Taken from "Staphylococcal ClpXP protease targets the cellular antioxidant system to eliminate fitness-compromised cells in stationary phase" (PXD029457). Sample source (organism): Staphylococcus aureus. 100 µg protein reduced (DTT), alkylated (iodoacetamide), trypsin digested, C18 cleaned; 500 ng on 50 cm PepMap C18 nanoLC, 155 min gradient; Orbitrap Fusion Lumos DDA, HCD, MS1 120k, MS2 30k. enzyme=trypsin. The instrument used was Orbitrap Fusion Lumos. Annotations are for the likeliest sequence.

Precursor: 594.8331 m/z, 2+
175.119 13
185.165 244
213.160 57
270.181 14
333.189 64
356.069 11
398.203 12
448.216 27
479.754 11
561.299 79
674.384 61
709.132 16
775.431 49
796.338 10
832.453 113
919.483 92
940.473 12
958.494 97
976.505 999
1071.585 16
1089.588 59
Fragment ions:
y(10)	976.505
a(2)	185.165
y(8)	832.453
y(10)-H2O	958.494
y(9)	919.483
y(5)	561.299
y(3)	333.189
y(6)	674.384
y(11)	1089.588
b(2)	213.160
y(7)	775.431
y(4)	448.216
y(11)-H2O	1071.585
b(3)	270.181
y(1)	175.119
y(10)-H2O++	479.754
ID: VIGSGTILDSAR
Estimated probability: 99%
Other possibilities: nothing close
Precursor error: +0.5 ppm; Share of listed intensity explained: 97%; Bonds covered: 10 of 11; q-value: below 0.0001; Protein's organism: Staphylococcus aureus; Order not fixed by the main ion series: S10-A11